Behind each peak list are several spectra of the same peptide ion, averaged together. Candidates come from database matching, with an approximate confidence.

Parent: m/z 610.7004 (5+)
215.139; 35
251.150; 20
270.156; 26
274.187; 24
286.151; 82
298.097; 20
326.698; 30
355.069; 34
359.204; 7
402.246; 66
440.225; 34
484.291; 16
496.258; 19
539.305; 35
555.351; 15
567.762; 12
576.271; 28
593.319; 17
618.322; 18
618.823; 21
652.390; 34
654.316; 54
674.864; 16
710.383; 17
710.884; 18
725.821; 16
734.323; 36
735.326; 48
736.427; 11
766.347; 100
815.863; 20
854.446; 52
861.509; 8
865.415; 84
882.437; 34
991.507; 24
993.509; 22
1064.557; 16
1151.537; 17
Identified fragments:
y2	274.187
y3	402.246
y4	539.305
y4^2	270.156
y5	652.390
y5^2	326.698
y7	854.446
y8	991.507
y8^2	496.258
y9	1151.537
y9^2	576.271
y11^2	654.316
y13^2	815.863
b2	286.151
b4	440.225
b7	766.347
b8	865.415
b9	993.509
b11^2	618.322
b12^2	674.864
b13^2	710.383
y9-NH3^2	567.762
y12-NH3^2	725.821
int(LH)	251.150
int(C[+57.0215]H)	298.097
b11^2 iso1	618.823
b13^2 iso1	710.884
Proposed sequence: REPGPNDVKIEIAYC[+57.0215]GVC[+57.0215]HSDLHQVR, 0.99
Modifications: carbamidomethylation on C15 and carbamidomethylation on C18
Calculated mass: 3048.4658 Da
Explained intensity: 77%
Bond coverage: 16 of 25
Taxon: Escherichia coli
Residues whose order the peaks leave open: R1-E2, P3-G4, P5-D7, I10-E11, Y14-C15, G16-V17, S20-D21, V25-R26

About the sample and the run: The sample was sourced from Escherichia coli. The fragmentation method was HCD.